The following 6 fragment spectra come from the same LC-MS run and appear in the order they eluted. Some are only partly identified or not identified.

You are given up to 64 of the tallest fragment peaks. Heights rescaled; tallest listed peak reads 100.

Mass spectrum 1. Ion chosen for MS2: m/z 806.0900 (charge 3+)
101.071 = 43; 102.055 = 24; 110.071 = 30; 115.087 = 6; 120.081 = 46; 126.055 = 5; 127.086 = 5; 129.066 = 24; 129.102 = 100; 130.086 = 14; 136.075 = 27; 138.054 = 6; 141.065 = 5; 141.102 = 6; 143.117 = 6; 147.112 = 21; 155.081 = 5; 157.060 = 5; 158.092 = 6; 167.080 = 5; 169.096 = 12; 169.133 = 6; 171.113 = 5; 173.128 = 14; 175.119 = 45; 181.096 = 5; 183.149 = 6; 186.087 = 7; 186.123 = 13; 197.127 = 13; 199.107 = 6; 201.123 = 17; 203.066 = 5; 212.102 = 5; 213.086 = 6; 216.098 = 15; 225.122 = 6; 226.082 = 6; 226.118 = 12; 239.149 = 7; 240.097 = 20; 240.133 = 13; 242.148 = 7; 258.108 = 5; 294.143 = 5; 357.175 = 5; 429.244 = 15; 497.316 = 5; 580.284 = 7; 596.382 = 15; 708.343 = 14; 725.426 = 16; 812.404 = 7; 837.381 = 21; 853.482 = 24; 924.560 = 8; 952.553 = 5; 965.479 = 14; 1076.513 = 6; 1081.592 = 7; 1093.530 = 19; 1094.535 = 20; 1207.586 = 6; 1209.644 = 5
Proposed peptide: VRQLVEQVEQIQ(+0.98)KEQNYQR, probability 0.70; else VRQLVEQVEQ(+0.98)IQKEQNYQR, probability 0.15; else VRQLVEQVEQIQKEQNYQR picked at isotope +1, probability 0.10
Peak annotations under the best match:
101.071 = 43 (Q immonium); 102.055 = 24 (E immonium); 110.071 = 30 (?); 115.087 = 6 (?); 120.081 = 46 (b2-NH3++); 126.055 = 5 (?); 127.086 = 5 (?); 129.066 = 24 (?); 129.102 = 100 (?); 130.086 = 14 (?); 136.075 = 27 (Y immonium); 138.054 = 6 (?); 141.065 = 5 (?); 141.102 = 6 (?); 143.117 = 6 (?); 147.112 = 21 (?); 155.081 = 5 (?); 157.060 = 5 (?); 158.092 = 6 (y1-NH3); 167.080 = 5 (?); 169.096 = 12 (?); 169.133 = 6 (?); 171.113 = 5 (?); 173.128 = 14 (?); 175.119 = 45 (y1); 181.096 = 5 (?); 183.149 = 6 (?); 186.087 = 7 (?); 186.123 = 13 (?); 197.127 = 13 (?); 199.107 = 6 (?); 201.123 = 17 (?); 203.066 = 5 (?); 212.102 = 5 (?); 213.086 = 6 (?); 216.098 = 15 (?); 225.122 = 6 (?); 226.082 = 6 (?); 226.118 = 12 (?); 239.149 = 7 (b2-NH3); 240.097 = 20 (?); 240.133 = 13 (?); 242.148 = 7 (?); 258.108 = 5 (?); 294.143 = 5 (?); 357.175 = 5 (int. VEQ); 429.244 = 15 (?); 497.316 = 5 (b4); 580.284 = 7 (y4); 596.382 = 15 (b5); 708.343 = 14 (y5); 725.426 = 16 (b6); 812.404 = 7 (?); 837.381 = 21 (y6); 853.482 = 24 (b7); 924.560 = 8 (a8); 952.553 = 5 (b8); 965.479 = 14 (y7); 1076.513 = 6 (y8-H2O); 1081.592 = 7 (b9); 1093.530 = 19 (?); 1094.535 = 20 (y8); 1207.586 = 6 (y9); 1209.644 = 5 (b10)

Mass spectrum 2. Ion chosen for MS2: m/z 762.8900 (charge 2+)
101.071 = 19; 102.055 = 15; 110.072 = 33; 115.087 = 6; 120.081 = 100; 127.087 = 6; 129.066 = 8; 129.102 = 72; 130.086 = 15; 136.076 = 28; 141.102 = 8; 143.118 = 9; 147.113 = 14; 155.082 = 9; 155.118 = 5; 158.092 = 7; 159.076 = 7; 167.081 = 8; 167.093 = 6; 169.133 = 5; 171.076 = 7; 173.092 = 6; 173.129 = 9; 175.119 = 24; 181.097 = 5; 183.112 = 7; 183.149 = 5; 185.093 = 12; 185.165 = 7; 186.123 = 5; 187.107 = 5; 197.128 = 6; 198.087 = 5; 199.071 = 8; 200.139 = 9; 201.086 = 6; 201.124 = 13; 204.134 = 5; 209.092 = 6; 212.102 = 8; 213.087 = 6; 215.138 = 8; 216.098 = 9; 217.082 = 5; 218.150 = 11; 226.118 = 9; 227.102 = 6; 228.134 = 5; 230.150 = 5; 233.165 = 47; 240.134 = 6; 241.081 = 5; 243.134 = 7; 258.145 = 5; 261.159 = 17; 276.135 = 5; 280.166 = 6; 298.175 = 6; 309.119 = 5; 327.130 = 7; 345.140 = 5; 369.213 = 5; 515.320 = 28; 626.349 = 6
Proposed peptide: FLESQEFQPSIAK picked at isotope +1, probability 0.90
PTMs: none | Molecular formula: C70H106N16O22
Peak annotations:
101.071 = 19 (Q immonium); 102.055 = 15 (E immonium); 110.072 = 33 (?); 115.087 = 6 (?); 120.081 = 100 (F immonium); 127.087 = 6 (?); 129.066 = 8 (?); 129.102 = 72 (y1-H2O); 130.086 = 15 (y1-NH3); 136.076 = 28 (?); 141.102 = 8 (?); 143.118 = 9 (?); 147.113 = 14 (y1); 155.082 = 9 (?); 155.118 = 5 (?); 158.092 = 7 (?); 159.076 = 7 (?); 167.081 = 8 (?); 167.093 = 6 (?); 169.133 = 5 (?); 171.076 = 7 (?); 173.092 = 6 (?); 173.129 = 9 (?); 175.119 = 24 (?); 181.097 = 5 (?); 183.112 = 7 (?); 183.149 = 5 (?); 185.093 = 12 (?); 185.165 = 7 (?); 186.123 = 5 (?); 187.107 = 5 (?); 197.128 = 6 (?); 198.087 = 5 (?); 199.071 = 8 (?); 200.139 = 9 (y2-H2O); 201.086 = 6 (?); 201.124 = 13 (y2-NH3); 204.134 = 5 (?); 209.092 = 6 (?); 212.102 = 8 (?); 213.087 = 6 (?); 215.138 = 8 (?); 216.098 = 9 (?); 217.082 = 5 (?); 218.150 = 11 (y2); 226.118 = 9 (?); 227.102 = 6 (?); 228.134 = 5 (?); 230.150 = 5 (?); 233.165 = 47 (a2); 240.134 = 6 (?); 241.081 = 5 (?); 243.134 = 7 (?); 258.145 = 5 (?); 261.159 = 17 (b2); 276.135 = 5 (?); 280.166 = 6 (int. PSI-H2O); 298.175 = 6 (int. PSI); 309.119 = 5 (?); 327.130 = 7 (int. ESQ-H2O); 345.140 = 5 (int. ESQ); 369.213 = 5 (int. PSIA); 515.320 = 28 (y5); 626.349 = 6 (y6-NH3)

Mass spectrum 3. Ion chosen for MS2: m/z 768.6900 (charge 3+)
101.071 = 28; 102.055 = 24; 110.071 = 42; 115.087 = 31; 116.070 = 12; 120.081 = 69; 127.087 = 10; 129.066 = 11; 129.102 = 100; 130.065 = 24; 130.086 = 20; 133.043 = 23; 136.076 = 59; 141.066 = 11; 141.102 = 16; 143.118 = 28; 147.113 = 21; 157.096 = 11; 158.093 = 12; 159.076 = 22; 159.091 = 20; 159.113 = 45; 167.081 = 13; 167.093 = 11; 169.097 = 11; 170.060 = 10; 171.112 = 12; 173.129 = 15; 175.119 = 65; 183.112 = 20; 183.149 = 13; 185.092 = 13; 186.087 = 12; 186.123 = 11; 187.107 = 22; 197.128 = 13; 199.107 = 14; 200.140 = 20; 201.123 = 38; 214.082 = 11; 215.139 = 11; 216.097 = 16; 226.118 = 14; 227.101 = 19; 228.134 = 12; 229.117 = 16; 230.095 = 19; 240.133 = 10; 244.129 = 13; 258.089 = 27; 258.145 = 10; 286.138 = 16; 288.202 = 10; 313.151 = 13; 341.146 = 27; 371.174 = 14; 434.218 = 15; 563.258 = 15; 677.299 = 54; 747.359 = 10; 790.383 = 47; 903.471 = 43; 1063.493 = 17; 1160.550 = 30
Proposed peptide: SVGSQWASPENPC(+57.02)LINEC(+57.02)VR picked at isotope +1, probability 0.85
PTMs: carbamidomethylation on C13 and carbamidomethylation on C18 | Molecular formula: C96H151N29O33S2
Peak annotations:
101.071 = 28 (Q immonium); 102.055 = 24 (E immonium); 110.071 = 42 (?); 115.087 = 31 (?); 116.070 = 12 (?); 120.081 = 69 (?); 127.087 = 10 (?); 129.066 = 11 (?); 129.102 = 100 (?); 130.065 = 24 (?); 130.086 = 20 (?); 133.043 = 23 (C(cam) immonium); 136.076 = 59 (?); 141.066 = 11 (?); 141.102 = 16 (?); 143.118 = 28 (?); 147.113 = 21 (?); 157.096 = 11 (?); 158.093 = 12 (y1-NH3); 159.076 = 22 (?); 159.091 = 20 (W immonium); 159.113 = 45 (a2); 167.081 = 13 (?); 167.093 = 11 (?); 169.097 = 11 (b2-H2O); 170.060 = 10 (?); 171.112 = 12 (?); 173.129 = 15 (?); 175.119 = 65 (y1); 183.112 = 20 (?); 183.149 = 13 (?); 185.092 = 13 (?); 186.087 = 12 (?); 186.123 = 11 (?); 187.107 = 22 (b2); 197.128 = 13 (?); 199.107 = 14 (?); 200.140 = 20 (?); 201.123 = 38 (?); 214.082 = 11 (?); 215.139 = 11 (?); 216.097 = 16 (?); 226.118 = 14 (b3-H2O); 227.101 = 19 (?); 228.134 = 12 (?); 229.117 = 16 (?); 230.095 = 19 (?); 240.133 = 10 (?); 244.129 = 13 (b3); 258.089 = 27 (?); 258.145 = 10 (?); 286.138 = 16 (?); 288.202 = 10 (?); 313.151 = 13 (b4-H2O); 341.146 = 27 (int. PEN); 371.174 = 14 (int. PC(+57.02)L); 434.218 = 15 (y3); 563.258 = 15 (y4); 677.299 = 54 (y5); 747.359 = 10 (?); 790.383 = 47 (y6); 903.471 = 43 (y7); 1063.493 = 17 (y8); 1160.550 = 30 (y9)

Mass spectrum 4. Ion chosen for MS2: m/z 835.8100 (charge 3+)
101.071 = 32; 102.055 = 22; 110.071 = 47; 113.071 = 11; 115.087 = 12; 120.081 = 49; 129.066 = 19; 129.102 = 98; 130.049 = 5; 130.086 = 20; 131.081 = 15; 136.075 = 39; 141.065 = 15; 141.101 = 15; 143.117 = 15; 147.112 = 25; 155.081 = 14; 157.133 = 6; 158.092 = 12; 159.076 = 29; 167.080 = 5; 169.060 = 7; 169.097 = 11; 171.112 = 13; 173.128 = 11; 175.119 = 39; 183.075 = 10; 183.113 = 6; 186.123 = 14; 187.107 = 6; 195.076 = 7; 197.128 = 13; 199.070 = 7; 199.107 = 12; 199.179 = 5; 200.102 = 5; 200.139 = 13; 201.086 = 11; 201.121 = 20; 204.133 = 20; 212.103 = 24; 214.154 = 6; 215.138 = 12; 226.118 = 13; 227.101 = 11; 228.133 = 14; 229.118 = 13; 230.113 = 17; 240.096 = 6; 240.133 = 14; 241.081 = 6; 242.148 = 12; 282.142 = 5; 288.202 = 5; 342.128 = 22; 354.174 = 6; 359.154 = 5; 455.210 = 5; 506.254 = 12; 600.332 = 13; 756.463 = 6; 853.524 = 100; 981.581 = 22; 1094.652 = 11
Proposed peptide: GTAEKLKPEDITQIQPQQLVLR, probability 0.90
PTMs: none | Molecular formula: C110H189N31O35
Peak annotations:
101.071 = 32 (Q immonium); 102.055 = 22 (E immonium); 110.071 = 47 (?); 113.071 = 11 (?); 115.087 = 12 (?); 120.081 = 49 (?); 129.066 = 19 (?); 129.102 = 98 (?); 130.049 = 5 (?); 130.086 = 20 (?); 131.081 = 15 (a2); 136.075 = 39 (?); 141.065 = 15 (b2-H2O); 141.101 = 15 (?); 143.117 = 15 (?); 147.112 = 25 (?); 155.081 = 14 (?); 157.133 = 6 (?); 158.092 = 12 (y1-NH3); 159.076 = 29 (b2); 167.080 = 5 (?); 169.060 = 7 (?); 169.097 = 11 (?); 171.112 = 13 (?); 173.128 = 11 (?); 175.119 = 39 (y1); 183.075 = 10 (?); 183.113 = 6 (?); 186.123 = 14 (?); 187.107 = 6 (?); 195.076 = 7 (?); 197.128 = 13 (?); 199.070 = 7 (?); 199.107 = 12 (?); 199.179 = 5 (?); 200.102 = 5 (?); 200.139 = 13 (?); 201.086 = 11 (?); 201.121 = 20 (?); 204.133 = 20 (?); 212.103 = 24 (b3-H2O); 214.154 = 6 (?); 215.138 = 12 (?); 226.118 = 13 (?); 227.101 = 11 (?); 228.133 = 14 (?); 229.118 = 13 (?); 230.113 = 17 (b3); 240.096 = 6 (?); 240.133 = 14 (?); 241.081 = 6 (?); 242.148 = 12 (?); 282.142 = 5 (?); 288.202 = 5 (y2); 342.128 = 22 (int. PED); 354.174 = 6 (int. QPQ); 359.154 = 5 (b4); 455.210 = 5 (int. PEDI); 506.254 = 12 (?); 600.332 = 13 (b6); 756.463 = 6 (y6); 853.524 = 100 (y7); 981.581 = 22 (y8); 1094.652 = 11 (y9)

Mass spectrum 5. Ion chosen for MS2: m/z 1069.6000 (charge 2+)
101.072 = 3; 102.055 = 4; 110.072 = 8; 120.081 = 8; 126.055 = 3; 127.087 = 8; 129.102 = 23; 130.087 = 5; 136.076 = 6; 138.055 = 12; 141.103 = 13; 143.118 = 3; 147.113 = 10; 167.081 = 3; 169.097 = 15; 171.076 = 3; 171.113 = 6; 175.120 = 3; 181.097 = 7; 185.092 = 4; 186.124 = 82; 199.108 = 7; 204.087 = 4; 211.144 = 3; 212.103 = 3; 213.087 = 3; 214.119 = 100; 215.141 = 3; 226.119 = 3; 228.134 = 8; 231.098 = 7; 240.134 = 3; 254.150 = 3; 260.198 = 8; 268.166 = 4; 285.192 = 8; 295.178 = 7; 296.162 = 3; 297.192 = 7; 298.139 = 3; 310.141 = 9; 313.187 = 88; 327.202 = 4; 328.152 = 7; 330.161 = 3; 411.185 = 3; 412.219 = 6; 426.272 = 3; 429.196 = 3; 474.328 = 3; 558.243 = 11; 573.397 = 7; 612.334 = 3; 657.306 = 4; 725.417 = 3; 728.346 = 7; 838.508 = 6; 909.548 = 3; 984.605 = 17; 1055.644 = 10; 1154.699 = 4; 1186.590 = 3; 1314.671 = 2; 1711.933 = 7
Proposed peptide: NVVLPTETEVAPAKDVTLLK picked at isotope +1, probability 0.90
PTMs: none | Molecular formula: C96H165N23O31
Peak annotations:
101.072 = 3 (?); 102.055 = 4 (E immonium); 110.072 = 8 (?); 120.081 = 8 (?); 126.055 = 3 (?); 127.087 = 8 (?); 129.102 = 23 (y1-H2O); 130.087 = 5 (y1-NH3); 136.076 = 6 (?); 138.055 = 12 (?); 141.103 = 13 (int. AP-CO); 143.118 = 3 (int. VA-CO); 147.113 = 10 (y1); 167.081 = 3 (?); 169.097 = 15 (int. AP); 171.076 = 3 (?); 171.113 = 6 (int. VA); 175.120 = 3 (?); 181.097 = 7 (int. PT-H2O); 185.092 = 4 (?); 186.124 = 82 (a2); 199.108 = 7 (int. PT); 204.087 = 4 (?); 211.144 = 3 (int. LP); 212.103 = 3 (?); 213.087 = 3 (int. TE-H2O); 214.119 = 100 (b2); 215.141 = 3 (int. TL); 226.119 = 3 (?); 228.134 = 8 (?); 231.098 = 7 (int. TE); 240.134 = 3 (int. APA); 254.150 = 3 (?); 260.198 = 8 (y2); 268.166 = 4 (int. VAP); 285.192 = 8 (a3); 295.178 = 7 (b3-H2O); 296.162 = 3 (b3-NH3); 297.192 = 7 (int. PAK); 298.139 = 3 (?); 310.141 = 9 (int. PTE-H2O); 313.187 = 88 (b3); 327.202 = 4 (?); 328.152 = 7 (int. PTE); 330.161 = 3 (?); 411.185 = 3 (?); 412.219 = 6 (int. PAKD); 426.272 = 3 (b4); 429.196 = 3 (int. PTET); 474.328 = 3 (y4); 558.243 = 11 (int. PTETE); 573.397 = 7 (y5); 612.334 = 3 (int. PAKDVT); 657.306 = 4 (int. PTETEV); 725.417 = 3 (?); 728.346 = 7 (?); 838.508 = 6 (?); 909.548 = 3 (?); 984.605 = 17 (y9); 1055.644 = 10 (y10); 1154.699 = 4 (y11); 1186.590 = 3 (?); 1314.671 = 2 (?); 1711.933 = 7 (y16)

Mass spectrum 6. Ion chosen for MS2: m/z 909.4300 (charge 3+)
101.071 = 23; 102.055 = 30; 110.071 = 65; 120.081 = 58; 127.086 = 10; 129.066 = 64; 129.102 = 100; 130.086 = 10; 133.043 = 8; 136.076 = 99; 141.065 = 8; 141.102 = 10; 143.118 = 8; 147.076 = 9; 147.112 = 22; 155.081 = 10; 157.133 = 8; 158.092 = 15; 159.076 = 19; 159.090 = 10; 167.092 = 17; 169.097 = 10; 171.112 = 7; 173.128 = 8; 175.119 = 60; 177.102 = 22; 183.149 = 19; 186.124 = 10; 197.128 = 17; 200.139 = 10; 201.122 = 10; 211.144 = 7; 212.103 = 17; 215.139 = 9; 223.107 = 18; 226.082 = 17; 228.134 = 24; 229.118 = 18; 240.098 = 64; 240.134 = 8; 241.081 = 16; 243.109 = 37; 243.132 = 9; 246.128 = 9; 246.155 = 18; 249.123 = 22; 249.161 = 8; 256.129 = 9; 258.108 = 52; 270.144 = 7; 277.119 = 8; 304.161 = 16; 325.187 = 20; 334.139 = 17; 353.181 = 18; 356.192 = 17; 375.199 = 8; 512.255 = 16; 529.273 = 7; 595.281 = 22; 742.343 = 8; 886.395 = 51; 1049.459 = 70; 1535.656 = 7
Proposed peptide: EQINQLTSYIDASNVYGSTEHEAR picked at isotope +1, probability 0.90
PTMs: none | Molecular formula: C115H177N33O44
Peak annotations:
101.071 = 23 (Q immonium); 102.055 = 30 (a1); 110.071 = 65 (H immonium); 120.081 = 58 (?); 127.086 = 10 (?); 129.066 = 64 (?); 129.102 = 100 (?); 130.086 = 10 (?); 133.043 = 8 (?); 136.076 = 99 (Y immonium); 141.065 = 8 (int. AS-H2O); 141.102 = 10 (?); 143.118 = 8 (?); 147.076 = 9 (?); 147.112 = 22 (?); 155.081 = 10 (?); 157.133 = 8 (?); 158.092 = 15 (y1-NH3); 159.076 = 19 (int. AS); 159.090 = 10 (?); 167.092 = 17 (?); 169.097 = 10 (?); 171.112 = 7 (?); 173.128 = 8 (?); 175.119 = 60 (y1); 177.102 = 22 (?); 183.149 = 19 (?); 186.124 = 10 (?); 197.128 = 17 (int. LT-H2O); 200.139 = 10 (int. IN-CO); 201.122 = 10 (int. ID-CO); 211.144 = 7 (?); 212.103 = 17 (?); 215.139 = 9 (int. LT); 223.107 = 18 (?); 226.082 = 17 (?); 228.134 = 24 (int. IN); 229.118 = 18 (int. ID); 240.098 = 64 (b2-H2O); 240.134 = 8 (?); 241.081 = 16 (b2-NH3); 243.109 = 37 (int. NQ); 243.132 = 9 (?); 246.128 = 9 (?); 246.155 = 18 (y2); 249.123 = 22 (?); 249.161 = 8 (?); 256.129 = 9 (?); 258.108 = 52 (b2); 270.144 = 7 (?); 277.119 = 8 (?); 304.161 = 16 (?); 325.187 = 20 (?); 334.139 = 17 (?); 353.181 = 18 (b3-H2O); 356.192 = 17 (int. QIN); 375.199 = 8 (y3); 512.255 = 16 (y4); 529.273 = 7 (?); 595.281 = 22 (b5-H2O); 742.343 = 8 (y6); 886.395 = 51 (y8); 1049.459 = 70 (y9); 1535.656 = 7 (y14)

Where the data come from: In terms of species, the sample is from Homo sapiens. The sample: strain: HUVEC (primary human umbilical vein endothelial cells); material: endothelial cells; extract: cytoplasmic protein fraction; treatment: untreated control; method: Q Exactive, data-dependent acquisition, label-free. Peptides were produced with trypsin as the protease. Precursors were fragmented using HCD.